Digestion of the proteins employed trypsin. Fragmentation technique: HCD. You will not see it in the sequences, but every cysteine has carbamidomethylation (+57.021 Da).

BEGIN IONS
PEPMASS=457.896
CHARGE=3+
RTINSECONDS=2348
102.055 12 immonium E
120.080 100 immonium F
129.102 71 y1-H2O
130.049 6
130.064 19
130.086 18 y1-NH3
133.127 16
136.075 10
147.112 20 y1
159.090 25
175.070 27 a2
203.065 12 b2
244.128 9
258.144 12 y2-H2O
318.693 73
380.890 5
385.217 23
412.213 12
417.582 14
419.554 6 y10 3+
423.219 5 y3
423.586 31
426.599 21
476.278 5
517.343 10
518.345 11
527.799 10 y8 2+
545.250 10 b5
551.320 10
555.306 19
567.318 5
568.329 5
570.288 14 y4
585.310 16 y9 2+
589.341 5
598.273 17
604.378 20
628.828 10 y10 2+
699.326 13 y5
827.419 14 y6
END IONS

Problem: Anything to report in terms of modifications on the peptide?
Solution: No, nothing to report.

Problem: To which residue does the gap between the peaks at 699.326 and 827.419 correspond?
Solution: The gap amounts to 128.093; the matching residue is lysine (K) at residue mass 128.095.

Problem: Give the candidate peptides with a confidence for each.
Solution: DSDKVKEFFEK [0.99]